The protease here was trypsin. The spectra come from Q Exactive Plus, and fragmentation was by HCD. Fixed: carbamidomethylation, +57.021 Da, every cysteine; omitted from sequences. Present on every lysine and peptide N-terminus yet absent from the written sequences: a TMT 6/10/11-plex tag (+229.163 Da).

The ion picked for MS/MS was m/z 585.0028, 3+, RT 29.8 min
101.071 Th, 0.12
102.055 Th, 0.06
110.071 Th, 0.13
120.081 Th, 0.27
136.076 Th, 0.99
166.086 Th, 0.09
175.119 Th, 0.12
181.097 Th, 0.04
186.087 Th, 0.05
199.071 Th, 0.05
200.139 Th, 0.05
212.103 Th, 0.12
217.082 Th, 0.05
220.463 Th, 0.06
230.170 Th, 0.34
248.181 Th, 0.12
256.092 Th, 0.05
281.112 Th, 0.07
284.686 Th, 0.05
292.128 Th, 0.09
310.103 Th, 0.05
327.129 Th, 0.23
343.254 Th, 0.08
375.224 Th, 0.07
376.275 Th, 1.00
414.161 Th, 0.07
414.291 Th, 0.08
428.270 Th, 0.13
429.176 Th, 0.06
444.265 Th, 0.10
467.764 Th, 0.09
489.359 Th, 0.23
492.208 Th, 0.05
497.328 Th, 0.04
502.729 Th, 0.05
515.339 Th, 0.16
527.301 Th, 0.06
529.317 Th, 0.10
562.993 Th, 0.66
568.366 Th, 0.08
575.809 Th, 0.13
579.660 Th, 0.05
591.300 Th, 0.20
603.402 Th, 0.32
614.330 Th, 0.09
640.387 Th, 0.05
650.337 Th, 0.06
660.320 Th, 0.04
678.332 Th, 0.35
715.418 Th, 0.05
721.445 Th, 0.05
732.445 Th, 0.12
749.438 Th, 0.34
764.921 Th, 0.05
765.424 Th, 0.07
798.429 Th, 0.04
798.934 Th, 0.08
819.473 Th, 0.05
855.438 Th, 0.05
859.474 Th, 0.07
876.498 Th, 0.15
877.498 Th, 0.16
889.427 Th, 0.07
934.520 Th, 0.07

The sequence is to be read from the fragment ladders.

The precursor at m/z 585.0028, charge 3+, has a neutral mass of 1751.987 Da.

y ladder, starting at 19.018 for water plus a proton, read from the C-terminus:
y1 376.275: +357.257 = K(+229.16)
y2 489.359: +113.084 = L/I
y3 603.402: +114.043 = N
y4 732.445: +129.043 = E
y5 819.473: +87.028 = S
y6 876.498: +57.025 = G
Difference between MH+ and the last y ion: 876.50 = an open gap

Here is the b series, read from the N-terminus and starting from a proton (1.007):
b1 343.254: +342.247 = L/I with the terminal +229.16
b2 414.291: +71.037 = A
b3 515.339: +101.048 = T
b5 749.438: +234.099 = a gap consistent with A + Y, or F + S, or H + P
b6 877.498: +128.060 = Q
b7 934.520: +57.022 = G

Combined: LAT<234.099>QGSENLK. These steps give only the mass of each gap. L = Leu or Ile.

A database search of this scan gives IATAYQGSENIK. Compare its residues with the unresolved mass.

AY weighs 234.100, for the gap of 234.099.
The whole peptide comes to 1751.982 Da, against 1751.987 measured.

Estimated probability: 0.99
Identified fragments:
y1 +K 376.275
y2 +I 489.359
y3 +N 603.402
y4 +E 732.445
y5 +S 819.473
y6 +G 876.498
b1 +I 343.254
b2 +A 414.291
b3 +T 515.339
b5 +AY 749.438
b6 +Q 877.498
b7 +G 934.520
y4-17 715.418
b3-18 497.328
b4-18 568.366
a5 721.445
internal QG 186.087
internal SE-18 199.071
internal SE 217.082
internal YQ 292.128
Q immonium 101.071
E immonium 102.055
Y immonium 136.076
whole tag 230.170
Probable second peptide in the scan: DVM[Oxidation]SPNDF (2+), giving y1 166.086, y2 281.112, b2 444.265, y4 492.208, b3 591.300, b4 678.332, b6 889.427